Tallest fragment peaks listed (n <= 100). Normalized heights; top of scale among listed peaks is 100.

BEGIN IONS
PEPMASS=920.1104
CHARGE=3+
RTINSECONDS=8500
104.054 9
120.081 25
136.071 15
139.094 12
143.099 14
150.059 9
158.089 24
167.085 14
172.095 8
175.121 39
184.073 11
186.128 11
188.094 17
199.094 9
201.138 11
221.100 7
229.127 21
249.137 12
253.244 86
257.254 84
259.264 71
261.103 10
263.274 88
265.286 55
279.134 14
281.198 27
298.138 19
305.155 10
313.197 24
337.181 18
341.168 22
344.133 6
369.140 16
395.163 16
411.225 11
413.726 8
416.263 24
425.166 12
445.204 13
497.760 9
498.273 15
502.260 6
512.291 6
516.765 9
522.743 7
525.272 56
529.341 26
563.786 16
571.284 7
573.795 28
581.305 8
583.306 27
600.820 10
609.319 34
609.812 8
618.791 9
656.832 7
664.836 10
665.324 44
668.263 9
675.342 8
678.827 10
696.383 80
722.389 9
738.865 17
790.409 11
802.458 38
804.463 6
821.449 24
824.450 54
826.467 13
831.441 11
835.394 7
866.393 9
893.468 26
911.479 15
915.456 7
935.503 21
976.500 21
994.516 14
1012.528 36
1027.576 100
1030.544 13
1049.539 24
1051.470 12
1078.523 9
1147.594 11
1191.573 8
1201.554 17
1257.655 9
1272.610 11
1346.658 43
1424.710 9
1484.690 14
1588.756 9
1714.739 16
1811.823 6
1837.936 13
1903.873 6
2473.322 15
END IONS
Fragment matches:
y1: 175.12
y4: 416.26
y5: 529.34
y7: 802.46
y9: 1027.58
b2: 583.31
b3: 696.38
b4: 824.45
b5: 911.48
b6: 1012.53
b8: 1272.61
y2-NH3: 229.13
b5-H2O: 893.47
b6-H2O: 994.52
b10-H2O: 1484.69
b12-NH3: 1714.74
b13-NH3: 1811.82
immonium M: 104.05
Putative peptide: (+304.21)-DYIQSTMETENDPQC(+57.02)LLGLAR
Probability correct: 0.99
PTMs: a TMTpro tag on the N-terminus and carbamidomethylation on C15 | Explained intensity: 27% | Bond coverage: 11 of 20 | Organism: Cricetulus griseus | Precursor neutral mass: 2757.309 Da | Residues whose order the peaks leave open: D1-Y2, M7-E8, T9-D12, P13-Q14, C15-L16, G18-A20

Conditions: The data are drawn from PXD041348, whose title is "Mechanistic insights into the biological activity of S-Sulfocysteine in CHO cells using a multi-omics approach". The biological material was derived from Cricetulus griseus. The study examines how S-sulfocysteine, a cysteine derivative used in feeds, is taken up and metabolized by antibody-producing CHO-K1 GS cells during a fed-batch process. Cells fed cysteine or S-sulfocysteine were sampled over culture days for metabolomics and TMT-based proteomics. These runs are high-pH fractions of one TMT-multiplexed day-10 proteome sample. Cleaved with trypsin. Instrument: timsTOF Pro.